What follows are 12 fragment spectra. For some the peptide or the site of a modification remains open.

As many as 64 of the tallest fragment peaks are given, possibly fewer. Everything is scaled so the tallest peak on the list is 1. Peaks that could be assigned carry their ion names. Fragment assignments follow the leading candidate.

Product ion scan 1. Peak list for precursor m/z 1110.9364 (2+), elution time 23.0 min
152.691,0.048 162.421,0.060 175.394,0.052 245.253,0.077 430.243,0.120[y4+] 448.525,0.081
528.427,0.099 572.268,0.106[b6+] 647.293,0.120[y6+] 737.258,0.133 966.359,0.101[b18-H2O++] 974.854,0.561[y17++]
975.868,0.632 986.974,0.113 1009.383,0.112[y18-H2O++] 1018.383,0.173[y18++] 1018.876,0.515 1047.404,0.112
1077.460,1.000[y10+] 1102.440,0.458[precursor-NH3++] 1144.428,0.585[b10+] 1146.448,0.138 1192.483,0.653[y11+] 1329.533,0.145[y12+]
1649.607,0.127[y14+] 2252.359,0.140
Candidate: GKSPSDC[Carbamidomethyl]C[Carbamidomethyl]HN[Deamidated]QC[Carbamidomethyl]AAGC[Carbamidomethyl]TGPR
Probability correct: 0.90
Mods: carbamidomethylation on C7, carbamidomethylation on C8, deamidation on N10, carbamidomethylation on C12 and carbamidomethylation on C16 | Intensity explained: 66% | Organism: Homo sapiens

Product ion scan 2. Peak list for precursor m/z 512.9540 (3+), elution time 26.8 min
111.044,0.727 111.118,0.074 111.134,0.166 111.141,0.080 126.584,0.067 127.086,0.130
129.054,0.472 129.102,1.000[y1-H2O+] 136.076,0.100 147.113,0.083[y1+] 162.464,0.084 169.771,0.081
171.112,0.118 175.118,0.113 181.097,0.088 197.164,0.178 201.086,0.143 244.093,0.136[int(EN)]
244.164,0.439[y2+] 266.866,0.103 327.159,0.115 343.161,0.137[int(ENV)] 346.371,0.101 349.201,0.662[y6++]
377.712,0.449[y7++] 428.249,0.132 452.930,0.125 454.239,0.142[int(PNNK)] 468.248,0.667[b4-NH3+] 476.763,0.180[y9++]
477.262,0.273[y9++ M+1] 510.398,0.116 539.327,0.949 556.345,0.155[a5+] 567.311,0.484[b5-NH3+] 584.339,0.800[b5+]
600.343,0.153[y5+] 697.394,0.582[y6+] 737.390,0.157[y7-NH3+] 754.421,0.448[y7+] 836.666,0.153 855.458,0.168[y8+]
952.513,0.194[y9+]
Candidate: KIENVPTGPNNKPK selected as M+1
Probability correct: 0.90
Mods: none | Intensity explained: 62% | Organism: Homo sapiens

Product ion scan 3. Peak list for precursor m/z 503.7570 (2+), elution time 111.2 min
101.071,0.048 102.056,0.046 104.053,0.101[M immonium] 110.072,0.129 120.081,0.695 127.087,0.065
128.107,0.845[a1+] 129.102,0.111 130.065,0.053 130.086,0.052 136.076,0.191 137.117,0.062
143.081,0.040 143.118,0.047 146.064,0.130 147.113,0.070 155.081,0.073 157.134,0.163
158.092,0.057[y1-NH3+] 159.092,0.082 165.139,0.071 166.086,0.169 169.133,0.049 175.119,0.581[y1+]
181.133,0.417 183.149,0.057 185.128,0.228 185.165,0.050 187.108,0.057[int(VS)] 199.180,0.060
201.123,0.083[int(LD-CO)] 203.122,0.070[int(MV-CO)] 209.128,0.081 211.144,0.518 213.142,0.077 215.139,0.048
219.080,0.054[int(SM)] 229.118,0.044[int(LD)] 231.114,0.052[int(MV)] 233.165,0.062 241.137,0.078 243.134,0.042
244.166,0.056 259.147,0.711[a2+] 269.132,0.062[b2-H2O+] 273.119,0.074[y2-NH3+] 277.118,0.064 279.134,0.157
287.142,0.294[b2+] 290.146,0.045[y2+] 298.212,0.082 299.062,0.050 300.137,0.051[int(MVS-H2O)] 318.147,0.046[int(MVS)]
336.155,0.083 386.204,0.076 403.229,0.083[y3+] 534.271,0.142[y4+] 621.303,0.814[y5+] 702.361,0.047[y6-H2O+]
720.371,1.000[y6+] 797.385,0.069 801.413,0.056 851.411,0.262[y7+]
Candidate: [Acetyl]-LMVSMLDR
Probability correct: 0.99
Mods: acetylation on the N-terminus | Intensity explained: 54% | Organism: Homo sapiens

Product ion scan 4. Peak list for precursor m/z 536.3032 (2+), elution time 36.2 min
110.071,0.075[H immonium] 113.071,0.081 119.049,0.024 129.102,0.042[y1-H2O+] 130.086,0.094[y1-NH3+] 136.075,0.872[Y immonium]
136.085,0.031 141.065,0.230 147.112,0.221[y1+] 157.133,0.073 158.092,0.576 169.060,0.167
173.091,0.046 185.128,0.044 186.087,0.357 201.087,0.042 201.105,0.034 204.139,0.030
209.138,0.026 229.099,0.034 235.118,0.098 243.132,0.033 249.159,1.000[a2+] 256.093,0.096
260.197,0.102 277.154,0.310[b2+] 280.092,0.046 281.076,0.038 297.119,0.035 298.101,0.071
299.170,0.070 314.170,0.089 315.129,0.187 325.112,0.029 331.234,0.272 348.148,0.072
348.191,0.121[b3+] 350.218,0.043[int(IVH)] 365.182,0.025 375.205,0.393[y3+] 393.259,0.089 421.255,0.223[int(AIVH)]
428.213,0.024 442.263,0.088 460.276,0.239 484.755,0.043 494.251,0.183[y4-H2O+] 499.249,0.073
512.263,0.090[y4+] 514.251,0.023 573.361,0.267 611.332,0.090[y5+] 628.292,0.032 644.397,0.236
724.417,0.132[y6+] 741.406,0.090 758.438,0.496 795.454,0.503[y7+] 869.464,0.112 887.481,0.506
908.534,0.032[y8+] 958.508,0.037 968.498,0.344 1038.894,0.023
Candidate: YLAIVHPMK
Probability correct: 0.99
Mods: none | Intensity explained: 43% | Organism: Homo sapiens

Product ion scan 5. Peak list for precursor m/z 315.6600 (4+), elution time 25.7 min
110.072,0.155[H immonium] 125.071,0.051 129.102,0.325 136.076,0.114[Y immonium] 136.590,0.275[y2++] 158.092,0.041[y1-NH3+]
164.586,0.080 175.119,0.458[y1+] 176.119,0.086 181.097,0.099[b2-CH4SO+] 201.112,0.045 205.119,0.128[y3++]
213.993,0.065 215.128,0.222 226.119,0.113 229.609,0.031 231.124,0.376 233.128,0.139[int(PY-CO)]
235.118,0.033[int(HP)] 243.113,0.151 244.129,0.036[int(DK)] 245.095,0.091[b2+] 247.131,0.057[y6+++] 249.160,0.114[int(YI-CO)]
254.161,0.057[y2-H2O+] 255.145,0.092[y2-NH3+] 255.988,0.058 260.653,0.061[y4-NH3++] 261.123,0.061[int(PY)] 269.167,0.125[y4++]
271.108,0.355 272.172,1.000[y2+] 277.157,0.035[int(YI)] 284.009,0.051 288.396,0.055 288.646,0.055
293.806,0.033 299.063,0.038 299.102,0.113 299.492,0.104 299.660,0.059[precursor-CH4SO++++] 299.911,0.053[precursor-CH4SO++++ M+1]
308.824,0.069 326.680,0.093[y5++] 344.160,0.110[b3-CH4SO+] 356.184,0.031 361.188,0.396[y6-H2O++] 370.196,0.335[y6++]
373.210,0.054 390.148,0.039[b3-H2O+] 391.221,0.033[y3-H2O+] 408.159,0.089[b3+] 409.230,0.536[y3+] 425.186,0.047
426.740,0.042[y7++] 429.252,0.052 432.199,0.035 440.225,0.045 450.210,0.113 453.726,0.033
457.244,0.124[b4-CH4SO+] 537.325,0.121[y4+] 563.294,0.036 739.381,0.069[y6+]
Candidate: M[Oxidation]PYISDKHPR
Probability correct: 0.99
Mods: oxidation on M1 | Intensity explained: 64% | Organism: Homo sapiens

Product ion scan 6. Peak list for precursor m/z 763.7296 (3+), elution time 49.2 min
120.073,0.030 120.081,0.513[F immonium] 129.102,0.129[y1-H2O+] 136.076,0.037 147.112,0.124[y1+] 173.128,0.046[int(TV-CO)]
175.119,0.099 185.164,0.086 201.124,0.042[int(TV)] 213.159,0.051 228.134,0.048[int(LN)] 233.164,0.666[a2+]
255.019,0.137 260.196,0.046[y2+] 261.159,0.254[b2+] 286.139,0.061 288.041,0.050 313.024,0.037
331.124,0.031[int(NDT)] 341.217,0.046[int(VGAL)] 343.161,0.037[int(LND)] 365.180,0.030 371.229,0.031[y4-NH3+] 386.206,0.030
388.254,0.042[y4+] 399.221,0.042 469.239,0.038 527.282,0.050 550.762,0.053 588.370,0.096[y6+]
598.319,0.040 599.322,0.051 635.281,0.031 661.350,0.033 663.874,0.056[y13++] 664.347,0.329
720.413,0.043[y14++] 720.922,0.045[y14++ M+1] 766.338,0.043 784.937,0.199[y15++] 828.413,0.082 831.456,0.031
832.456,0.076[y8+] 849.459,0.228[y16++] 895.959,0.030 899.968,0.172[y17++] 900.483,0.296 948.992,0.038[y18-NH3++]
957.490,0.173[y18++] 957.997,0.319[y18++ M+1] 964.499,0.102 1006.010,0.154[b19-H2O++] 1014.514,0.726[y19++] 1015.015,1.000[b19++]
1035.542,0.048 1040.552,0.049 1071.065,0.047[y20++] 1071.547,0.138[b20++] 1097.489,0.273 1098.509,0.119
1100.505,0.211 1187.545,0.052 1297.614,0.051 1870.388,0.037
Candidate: FLNDTEELAVARPEDTVGALK selected as M+1
Probability correct: 0.90
Mods: none | Intensity explained: 67% | Organism: Homo sapiens

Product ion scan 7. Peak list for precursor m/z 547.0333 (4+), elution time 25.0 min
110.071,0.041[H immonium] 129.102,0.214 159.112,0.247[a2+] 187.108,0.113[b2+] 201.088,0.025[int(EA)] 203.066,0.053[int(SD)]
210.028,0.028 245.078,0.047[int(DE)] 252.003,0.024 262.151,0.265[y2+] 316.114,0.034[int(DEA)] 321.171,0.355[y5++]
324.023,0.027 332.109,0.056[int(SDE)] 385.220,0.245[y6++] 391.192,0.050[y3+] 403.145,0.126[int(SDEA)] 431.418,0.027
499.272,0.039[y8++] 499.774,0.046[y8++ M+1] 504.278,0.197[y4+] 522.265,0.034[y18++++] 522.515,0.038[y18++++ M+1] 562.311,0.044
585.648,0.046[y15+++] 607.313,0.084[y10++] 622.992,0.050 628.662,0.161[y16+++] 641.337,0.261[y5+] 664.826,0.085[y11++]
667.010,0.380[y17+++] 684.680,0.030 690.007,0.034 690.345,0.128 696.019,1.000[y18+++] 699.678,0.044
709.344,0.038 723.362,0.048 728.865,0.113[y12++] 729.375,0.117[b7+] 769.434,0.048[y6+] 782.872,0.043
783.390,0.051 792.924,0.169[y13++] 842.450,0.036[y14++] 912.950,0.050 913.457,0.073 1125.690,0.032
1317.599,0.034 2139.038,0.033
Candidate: VSDEAVKKDSELDKHLESR
Probability correct: 0.99
Mods: none | Intensity explained: 81% | Organism: Homo sapiens

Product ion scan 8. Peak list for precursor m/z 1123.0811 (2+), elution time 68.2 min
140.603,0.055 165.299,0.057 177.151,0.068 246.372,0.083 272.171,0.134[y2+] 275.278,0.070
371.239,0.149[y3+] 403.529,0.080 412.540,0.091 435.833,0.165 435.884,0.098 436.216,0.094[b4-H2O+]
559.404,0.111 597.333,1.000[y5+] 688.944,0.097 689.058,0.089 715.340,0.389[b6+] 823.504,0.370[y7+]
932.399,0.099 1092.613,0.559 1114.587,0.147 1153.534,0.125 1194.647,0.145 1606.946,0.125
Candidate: [Gln->pyro-Glu]-QLTQNFLSHTGPDLIPEVPR
Probability correct: 0.90
Mods: cyclisation to pyroglutamate on the N-terminus | Intensity explained: 49% | Organism: Homo sapiens

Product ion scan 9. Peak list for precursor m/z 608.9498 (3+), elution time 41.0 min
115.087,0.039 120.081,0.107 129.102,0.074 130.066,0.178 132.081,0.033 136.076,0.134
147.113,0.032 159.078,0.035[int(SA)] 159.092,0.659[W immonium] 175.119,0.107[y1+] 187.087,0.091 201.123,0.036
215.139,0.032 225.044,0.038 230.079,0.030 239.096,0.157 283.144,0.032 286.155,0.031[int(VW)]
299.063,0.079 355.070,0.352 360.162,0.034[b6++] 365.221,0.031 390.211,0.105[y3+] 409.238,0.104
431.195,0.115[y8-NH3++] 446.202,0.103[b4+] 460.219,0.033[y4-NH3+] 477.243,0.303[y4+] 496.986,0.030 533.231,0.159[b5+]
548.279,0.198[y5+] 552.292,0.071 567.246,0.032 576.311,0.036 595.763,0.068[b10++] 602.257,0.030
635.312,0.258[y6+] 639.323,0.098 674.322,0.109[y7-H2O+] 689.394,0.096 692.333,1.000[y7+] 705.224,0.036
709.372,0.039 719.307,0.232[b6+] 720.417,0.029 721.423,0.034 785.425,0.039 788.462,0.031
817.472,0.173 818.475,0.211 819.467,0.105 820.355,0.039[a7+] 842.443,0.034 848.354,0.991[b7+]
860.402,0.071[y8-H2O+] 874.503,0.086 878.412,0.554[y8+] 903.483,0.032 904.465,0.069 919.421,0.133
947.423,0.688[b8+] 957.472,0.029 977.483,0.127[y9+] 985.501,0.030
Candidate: RSSDSWEVWGSASTNR
Probability correct: 0.99
Mods: none | Intensity explained: 66% | Organism: Homo sapiens

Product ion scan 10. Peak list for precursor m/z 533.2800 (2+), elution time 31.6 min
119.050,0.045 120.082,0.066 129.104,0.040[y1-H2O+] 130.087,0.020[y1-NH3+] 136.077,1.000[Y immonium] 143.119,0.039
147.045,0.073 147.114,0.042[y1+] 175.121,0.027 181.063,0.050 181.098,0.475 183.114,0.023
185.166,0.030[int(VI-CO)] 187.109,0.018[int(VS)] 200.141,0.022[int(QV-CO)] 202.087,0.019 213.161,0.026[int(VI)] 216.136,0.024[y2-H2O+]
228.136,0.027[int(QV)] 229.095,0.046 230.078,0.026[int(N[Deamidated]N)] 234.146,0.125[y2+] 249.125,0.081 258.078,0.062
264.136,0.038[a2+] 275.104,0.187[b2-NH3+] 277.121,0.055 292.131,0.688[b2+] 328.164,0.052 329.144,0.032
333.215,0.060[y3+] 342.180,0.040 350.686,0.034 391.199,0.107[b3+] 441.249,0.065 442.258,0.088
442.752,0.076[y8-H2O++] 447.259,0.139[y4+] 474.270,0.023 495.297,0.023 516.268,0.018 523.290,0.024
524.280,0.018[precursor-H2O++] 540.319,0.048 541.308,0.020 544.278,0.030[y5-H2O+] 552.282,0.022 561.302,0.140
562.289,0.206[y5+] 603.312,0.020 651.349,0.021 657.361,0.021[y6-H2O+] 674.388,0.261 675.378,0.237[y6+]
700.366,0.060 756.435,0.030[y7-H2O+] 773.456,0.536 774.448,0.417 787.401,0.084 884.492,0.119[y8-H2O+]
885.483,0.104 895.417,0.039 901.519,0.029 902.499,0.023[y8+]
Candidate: YQVIN[Deamidated]NVSK
Probability correct: 0.60
Alternatives: YQVINNVSK selected as M+1, 0.30
Organism: Homo sapiens

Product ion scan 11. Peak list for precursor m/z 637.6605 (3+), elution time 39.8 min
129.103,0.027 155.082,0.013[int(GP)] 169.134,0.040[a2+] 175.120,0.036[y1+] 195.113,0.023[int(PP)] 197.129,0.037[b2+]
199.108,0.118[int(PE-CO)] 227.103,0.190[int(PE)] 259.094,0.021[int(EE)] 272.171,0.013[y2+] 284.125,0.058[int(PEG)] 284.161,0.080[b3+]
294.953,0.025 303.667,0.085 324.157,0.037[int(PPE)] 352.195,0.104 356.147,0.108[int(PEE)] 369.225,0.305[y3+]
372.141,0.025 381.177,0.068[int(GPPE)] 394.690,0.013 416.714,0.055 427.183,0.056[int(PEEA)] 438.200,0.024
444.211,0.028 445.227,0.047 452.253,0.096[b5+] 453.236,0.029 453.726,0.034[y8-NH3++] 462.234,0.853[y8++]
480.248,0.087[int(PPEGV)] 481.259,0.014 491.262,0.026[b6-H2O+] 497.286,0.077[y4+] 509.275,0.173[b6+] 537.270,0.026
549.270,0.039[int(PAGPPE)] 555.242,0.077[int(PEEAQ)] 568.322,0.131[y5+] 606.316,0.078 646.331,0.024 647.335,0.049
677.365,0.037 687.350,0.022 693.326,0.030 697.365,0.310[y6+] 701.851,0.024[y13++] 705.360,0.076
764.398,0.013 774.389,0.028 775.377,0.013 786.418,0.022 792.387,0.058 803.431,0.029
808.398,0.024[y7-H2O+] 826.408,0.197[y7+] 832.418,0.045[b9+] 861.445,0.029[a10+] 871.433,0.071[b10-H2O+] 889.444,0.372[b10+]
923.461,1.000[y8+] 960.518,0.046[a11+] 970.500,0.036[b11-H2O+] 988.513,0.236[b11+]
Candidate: PVSPAGPPEGVPEEAQPPR
Probability correct: 0.99
Mods: none | Intensity explained: 84% | Organism: Homo sapiens

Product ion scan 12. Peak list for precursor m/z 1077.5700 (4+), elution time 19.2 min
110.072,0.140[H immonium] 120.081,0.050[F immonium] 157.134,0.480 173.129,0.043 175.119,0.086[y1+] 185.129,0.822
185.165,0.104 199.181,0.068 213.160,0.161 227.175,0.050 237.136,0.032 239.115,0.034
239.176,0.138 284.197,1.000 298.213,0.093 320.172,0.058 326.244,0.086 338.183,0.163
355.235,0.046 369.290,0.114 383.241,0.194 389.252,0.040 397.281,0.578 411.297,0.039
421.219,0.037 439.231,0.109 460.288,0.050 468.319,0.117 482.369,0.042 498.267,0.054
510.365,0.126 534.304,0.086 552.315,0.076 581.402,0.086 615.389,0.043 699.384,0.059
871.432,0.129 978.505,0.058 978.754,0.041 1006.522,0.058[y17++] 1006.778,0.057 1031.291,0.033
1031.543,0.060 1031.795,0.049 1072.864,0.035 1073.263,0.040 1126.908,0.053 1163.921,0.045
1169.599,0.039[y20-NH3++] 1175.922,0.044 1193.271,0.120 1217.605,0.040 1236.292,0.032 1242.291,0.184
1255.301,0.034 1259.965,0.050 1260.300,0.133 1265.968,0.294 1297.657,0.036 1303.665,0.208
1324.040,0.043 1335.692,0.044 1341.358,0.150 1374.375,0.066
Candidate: SPVILLRDLSQDIHGHLGDIDQDVEVEKTNHFAIVNLR selected as M+1
Probability correct: 0.50
Alternatives: something else, 0.50

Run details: The sample was sourced from Homo sapiens. Cleaved with trypsin. Peptide fragmentation: HCD.